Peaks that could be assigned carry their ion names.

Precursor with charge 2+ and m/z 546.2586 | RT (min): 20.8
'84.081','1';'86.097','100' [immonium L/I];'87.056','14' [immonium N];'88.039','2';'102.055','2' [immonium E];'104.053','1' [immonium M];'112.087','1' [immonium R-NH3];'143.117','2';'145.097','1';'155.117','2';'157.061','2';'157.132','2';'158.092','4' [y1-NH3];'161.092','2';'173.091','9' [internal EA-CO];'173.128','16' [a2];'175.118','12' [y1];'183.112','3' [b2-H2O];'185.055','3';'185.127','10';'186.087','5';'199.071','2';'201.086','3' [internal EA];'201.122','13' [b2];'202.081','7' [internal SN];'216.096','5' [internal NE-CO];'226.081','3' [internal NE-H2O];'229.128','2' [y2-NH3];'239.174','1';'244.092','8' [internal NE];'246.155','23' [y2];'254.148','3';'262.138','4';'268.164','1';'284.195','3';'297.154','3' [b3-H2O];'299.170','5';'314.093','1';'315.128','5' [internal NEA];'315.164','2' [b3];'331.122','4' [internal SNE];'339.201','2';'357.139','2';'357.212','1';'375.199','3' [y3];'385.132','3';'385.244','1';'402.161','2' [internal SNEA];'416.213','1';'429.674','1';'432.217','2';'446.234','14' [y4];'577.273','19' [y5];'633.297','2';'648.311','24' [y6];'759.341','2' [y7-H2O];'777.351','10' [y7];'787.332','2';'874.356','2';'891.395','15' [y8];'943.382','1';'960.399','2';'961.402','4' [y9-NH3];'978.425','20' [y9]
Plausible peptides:
  ISNEAMAEAR: 99%
PTMs: none | Elemental formula: C43H74N14O17S | Cleavages seen: 9 of 9 | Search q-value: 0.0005 | Source protein: DNA topoisomerase 1 (topA, A0A0K2G8P4) | Protein positions: 313-322 | Organism: Nitrospira moscoviensis | Residues the ladder does not order: none

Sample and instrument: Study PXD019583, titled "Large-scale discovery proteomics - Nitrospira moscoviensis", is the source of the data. Origin (species): Nitrospira moscoviensis. Enzyme used for proteolysis: trypsin. MS used: Q Exactive.